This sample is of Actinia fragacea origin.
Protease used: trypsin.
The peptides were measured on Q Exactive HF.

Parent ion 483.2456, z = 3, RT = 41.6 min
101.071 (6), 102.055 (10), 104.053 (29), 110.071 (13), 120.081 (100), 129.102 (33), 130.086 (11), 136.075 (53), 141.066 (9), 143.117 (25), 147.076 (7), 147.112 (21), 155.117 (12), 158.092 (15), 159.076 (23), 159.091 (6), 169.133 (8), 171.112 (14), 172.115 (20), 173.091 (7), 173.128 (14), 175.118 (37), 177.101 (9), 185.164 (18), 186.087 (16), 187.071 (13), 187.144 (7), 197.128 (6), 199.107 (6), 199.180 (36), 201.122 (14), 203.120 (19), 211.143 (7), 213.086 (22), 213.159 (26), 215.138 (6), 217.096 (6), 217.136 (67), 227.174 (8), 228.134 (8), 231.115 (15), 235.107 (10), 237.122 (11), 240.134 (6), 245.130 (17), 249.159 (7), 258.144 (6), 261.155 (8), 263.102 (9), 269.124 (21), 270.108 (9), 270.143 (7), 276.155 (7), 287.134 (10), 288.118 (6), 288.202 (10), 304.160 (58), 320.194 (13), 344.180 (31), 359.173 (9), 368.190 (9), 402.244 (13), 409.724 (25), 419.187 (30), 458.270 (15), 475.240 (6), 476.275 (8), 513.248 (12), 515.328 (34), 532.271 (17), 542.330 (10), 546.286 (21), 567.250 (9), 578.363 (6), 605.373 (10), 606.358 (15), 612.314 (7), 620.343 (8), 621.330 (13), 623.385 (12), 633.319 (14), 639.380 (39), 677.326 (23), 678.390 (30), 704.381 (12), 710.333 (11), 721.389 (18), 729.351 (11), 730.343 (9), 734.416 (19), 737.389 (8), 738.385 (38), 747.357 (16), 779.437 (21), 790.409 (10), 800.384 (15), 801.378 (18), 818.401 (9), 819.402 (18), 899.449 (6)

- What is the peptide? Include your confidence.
  MINATVANTIDER
Probability: 0.99

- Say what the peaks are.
  y1 +R	175.118
y2 +E	304.160
y3 +D	419.187
y4 +I	532.271
y5 +T	633.319
y6 +N	747.357
y7 +A	818.401
b2 +MI	245.130
b3 +N	359.173
y1-NH3	158.092
y2-NH3	287.134
y6-H2O	729.351
y7-H2O	800.384
y7-NH3	801.378
y8-H2O	899.449
b5-H2O	513.248
b6-H2O	612.314
a2	217.136
imm(E)	102.055
imm(M)	104.053

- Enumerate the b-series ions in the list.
  b2 and b3.

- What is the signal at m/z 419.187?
  Identity of m/z 419.187: y3 - the last 3 residues (DER), charge 1+.

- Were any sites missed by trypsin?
  None.

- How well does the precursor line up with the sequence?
  From the calculated m/z, 483.2452, an error of +0.9 ppm follows.